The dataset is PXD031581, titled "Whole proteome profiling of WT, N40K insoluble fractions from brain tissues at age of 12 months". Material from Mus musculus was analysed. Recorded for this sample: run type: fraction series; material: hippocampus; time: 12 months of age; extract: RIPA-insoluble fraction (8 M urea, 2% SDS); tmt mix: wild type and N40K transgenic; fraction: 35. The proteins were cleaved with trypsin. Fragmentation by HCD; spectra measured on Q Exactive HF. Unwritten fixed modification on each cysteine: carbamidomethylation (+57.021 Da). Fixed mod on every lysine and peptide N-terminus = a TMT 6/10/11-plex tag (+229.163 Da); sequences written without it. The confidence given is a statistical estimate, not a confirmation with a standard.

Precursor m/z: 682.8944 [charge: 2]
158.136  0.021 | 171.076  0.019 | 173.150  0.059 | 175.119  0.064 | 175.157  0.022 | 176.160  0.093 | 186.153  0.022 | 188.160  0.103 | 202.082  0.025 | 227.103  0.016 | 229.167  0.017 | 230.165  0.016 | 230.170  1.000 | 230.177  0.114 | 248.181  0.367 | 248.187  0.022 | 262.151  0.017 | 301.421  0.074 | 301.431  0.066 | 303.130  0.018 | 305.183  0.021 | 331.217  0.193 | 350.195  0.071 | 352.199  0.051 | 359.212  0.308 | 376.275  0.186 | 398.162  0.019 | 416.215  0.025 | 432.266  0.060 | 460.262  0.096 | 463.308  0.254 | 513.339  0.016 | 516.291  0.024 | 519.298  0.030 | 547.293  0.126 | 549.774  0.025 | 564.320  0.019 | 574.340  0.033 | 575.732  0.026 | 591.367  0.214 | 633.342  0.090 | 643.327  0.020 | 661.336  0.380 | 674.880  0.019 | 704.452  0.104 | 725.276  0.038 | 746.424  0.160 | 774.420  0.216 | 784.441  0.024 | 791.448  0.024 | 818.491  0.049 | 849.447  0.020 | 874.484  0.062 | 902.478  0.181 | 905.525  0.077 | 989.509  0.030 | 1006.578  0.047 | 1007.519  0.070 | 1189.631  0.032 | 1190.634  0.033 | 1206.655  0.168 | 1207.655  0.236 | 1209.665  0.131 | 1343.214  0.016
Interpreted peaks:
376.275: y1
463.308: y2
591.367: y3
704.452: y4
818.491: y5
905.525: y6
1006.578: y7
359.212: b1
460.262: b2
547.293: b3
661.336: b4
774.420: b5
902.478: b6
989.509: b7
574.340: y3-NH3
643.327: b4-H2O
331.217: a1
432.266: a2
519.298: a3
633.342: a4
746.424: a5
874.484: a6
202.082: internal-SN
303.130: internal-TSN
416.215: internal-TSNL
230.170: whole tag
Peptide: ETSNLQSK (confidence 99%)
Modified residues: only the fixed ones
Formula: C52[13C]8H103N13[15N]2O20
Theoretical neutral mass: 1363.7713 Da
Share of listed intensity explained: 65%
Bonds covered: 7 of 7
Observed mass: 1363.774 Da
Residues whose order the peaks leave open: none